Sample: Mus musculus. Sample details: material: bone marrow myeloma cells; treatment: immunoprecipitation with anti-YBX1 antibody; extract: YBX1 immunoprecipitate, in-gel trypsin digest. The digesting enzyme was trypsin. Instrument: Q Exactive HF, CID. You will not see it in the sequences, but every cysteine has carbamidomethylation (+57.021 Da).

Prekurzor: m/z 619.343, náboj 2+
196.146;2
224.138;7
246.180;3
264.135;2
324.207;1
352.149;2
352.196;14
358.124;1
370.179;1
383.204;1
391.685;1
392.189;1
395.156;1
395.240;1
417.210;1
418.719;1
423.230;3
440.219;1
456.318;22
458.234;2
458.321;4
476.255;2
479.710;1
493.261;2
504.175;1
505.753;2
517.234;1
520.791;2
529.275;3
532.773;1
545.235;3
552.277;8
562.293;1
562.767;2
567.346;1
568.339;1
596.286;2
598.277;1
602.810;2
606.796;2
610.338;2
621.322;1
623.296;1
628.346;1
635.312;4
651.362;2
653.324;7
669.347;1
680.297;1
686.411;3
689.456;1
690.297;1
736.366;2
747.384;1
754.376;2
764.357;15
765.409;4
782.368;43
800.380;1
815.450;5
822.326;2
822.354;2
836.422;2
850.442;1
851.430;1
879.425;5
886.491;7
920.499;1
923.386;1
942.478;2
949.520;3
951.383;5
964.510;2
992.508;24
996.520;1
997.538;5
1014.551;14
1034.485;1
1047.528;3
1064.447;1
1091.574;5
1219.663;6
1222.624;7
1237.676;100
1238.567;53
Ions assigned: -
First choice: not identified
Neutral mass: 1236.671 Da